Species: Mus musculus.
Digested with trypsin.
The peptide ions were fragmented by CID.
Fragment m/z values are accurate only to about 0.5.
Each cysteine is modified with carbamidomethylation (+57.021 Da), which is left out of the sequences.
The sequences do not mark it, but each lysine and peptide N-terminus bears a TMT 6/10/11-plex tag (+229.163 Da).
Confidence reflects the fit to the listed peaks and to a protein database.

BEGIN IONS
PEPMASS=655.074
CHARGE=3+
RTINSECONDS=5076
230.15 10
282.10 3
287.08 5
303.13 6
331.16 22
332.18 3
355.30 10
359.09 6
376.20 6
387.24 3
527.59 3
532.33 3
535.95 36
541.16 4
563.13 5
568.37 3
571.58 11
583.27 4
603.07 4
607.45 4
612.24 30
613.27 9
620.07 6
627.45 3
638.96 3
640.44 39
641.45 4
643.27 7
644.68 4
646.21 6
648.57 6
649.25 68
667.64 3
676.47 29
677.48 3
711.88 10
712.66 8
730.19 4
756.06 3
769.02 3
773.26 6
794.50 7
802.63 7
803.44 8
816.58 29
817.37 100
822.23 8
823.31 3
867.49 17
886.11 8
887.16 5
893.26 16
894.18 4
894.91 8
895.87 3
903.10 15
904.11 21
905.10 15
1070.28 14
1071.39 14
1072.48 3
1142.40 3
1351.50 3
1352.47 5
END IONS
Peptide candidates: {"TPLAPLAPSLGKPSR": 0.99}
Calculated mass: 1962.2032 Da
Cleavages seen: 9 of 14
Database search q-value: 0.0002
Protein match: Neuron navigator 1 (Nav1, Q8CH77)
Position in protein: 162-176
Protein's organism: Mus musculus
Measured neutral mass: 1962.200 Da
Assignments: b1+ 331.16; b5++ 355.30; y3+ 359.09; y8++ 535.95; b3+ 541.16; y9++ 571.58; b4+ 612.24; b4+ isotope 613.27; p-H2O+++ 649.25; y11++ 676.47; y12++ 711.88; y5+ 773.26; y14++ 817.37; b6+ 822.23; b6+ isotope 823.31; y6+ or b14-H2O++ 886.11; b7+ 893.26; b7+ isotope 894.18; b14++ 894.91; y8+ 1070.28; y11+ 1351.50